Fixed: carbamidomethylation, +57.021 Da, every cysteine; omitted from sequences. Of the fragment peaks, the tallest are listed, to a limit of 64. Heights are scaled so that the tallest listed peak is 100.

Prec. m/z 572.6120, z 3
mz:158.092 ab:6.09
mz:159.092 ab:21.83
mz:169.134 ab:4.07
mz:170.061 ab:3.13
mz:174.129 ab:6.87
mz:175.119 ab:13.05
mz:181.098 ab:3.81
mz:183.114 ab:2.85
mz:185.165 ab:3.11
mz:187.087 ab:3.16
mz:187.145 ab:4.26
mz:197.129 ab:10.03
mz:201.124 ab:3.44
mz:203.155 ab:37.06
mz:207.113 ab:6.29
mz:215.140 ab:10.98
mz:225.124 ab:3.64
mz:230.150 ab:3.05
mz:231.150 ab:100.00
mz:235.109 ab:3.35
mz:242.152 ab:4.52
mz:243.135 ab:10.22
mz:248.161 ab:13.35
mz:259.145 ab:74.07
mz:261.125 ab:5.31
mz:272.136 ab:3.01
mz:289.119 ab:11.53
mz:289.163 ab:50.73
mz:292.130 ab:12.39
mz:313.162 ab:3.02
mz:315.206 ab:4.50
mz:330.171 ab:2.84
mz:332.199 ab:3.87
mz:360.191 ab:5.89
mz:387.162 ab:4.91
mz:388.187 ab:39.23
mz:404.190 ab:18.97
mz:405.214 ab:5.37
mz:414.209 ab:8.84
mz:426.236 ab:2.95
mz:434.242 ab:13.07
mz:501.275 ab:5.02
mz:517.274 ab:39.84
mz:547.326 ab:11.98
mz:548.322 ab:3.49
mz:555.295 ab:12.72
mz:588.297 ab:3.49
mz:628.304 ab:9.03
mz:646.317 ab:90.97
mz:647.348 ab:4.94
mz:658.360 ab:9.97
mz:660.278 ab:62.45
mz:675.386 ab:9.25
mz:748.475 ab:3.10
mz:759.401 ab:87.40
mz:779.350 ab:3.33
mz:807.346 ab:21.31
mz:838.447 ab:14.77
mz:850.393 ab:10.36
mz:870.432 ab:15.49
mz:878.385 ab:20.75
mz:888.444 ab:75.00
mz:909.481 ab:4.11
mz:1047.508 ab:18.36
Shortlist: {"[+42.0106]-RNTMDFAYQLWTK": "85%"}
Calculated monoisotopic mass: 1714.8137 Da
Error: +0.3 ppm
Share of listed intensity explained: 22%
Bonds covered: 9 of 12
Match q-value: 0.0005
Measured neutral mass: 1714.814 Da
Residues whose order the peaks leave open: R1-N2, M4-D5, T12-K13
Marked peaks: y2+ (248.16) | y3+ (434.24) | y4+ (547.33) | y5+ (675.39) | y6+ (838.45) | y7+ (909.48) | b2+ (313.16) | b3+ (414.21) | b5+ (660.28) | b6+ (807.35) | b7+ (878.39) | y2-H2O+ (230.15) | y5-NH3+ (658.36) | a6+ (779.35) | a7+ (850.39) | internal YQL (405.21) | imm. W (159.09)

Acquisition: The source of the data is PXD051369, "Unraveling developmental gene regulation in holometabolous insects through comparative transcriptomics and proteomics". Source organism: Bombyx mori. Cleavage enzyme: trypsin. Mass spectrometer Orbitrap Exploris 480, fragmentation HCD.